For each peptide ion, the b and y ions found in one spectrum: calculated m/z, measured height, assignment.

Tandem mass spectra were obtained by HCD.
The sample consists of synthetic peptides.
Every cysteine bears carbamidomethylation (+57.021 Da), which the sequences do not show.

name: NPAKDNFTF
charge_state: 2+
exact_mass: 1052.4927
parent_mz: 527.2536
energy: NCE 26
Ion m/z	I(rel)	Annotation
166.086	100	y1
470.232	93	y8 2+
267.134	69	y2
787.373	57	b7
444.714	35	b8 2+
888.421	34	b8
842.404	29	y7
771.367	24	y6
212.103	19	b2
421.706	9	y7 2+
283.140	8	b3
394.190	8	b7 2+
640.305	8	b6
414.202	6	y3
939.457	6	y8
526.262	4	b5
$$$$

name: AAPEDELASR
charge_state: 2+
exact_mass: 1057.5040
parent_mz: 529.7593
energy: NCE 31
Ion m/z	I(rel)	Annotation
458.722	100	y8 2+
690.342	15	y6
819.384	10	y7
916.437	10	y8
143.081	3	b2
175.119	3	y1
333.188	3	y3
446.272	3	y4
575.315	3	y5
494.241	2	y9 2+
262.151	1	y2
$$$$

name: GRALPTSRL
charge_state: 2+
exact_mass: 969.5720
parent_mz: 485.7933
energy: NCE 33
Ion m/z	I(rel)	Annotation
573.336	100	y5
757.457	44	y7
398.251	38	b4
420.246	38	b8 2+
214.130	19	b2
596.352	19	b6
686.420	19	y6
287.171	12	y5 2+
683.383	12	b7
132.102	6	y1
285.167	6	b3
$$$$

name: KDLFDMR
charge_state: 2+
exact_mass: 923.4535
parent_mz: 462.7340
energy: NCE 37
Ion m/z	I(rel)	Annotation
306.159	100	y2
796.366	31	y6
681.339	23	y5
175.119	16	y1
568.255	9	y4
421.186	6	y3
244.129	5	b2
357.213	2	b3
619.309	1	b5
$$$$

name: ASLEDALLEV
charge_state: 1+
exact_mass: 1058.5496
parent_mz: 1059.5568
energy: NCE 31
Ion m/z	I(rel)	Annotation
700.351	100	b7
587.267	94	b6
516.230	60	b5
401.203	32	b4
788.404	28	y7
272.160	20	b3
813.435	16	b8
$$$$

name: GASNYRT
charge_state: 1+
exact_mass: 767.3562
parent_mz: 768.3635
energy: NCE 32
Ion m/z	I(rel)	Annotation
649.305	100	b6
493.204	36	b5
330.141	32	b4
439.230	23	y3
129.066	14	b2
276.167	14	y2
216.098	9	b3
553.273	9	y4
640.305	9	y5
$$$$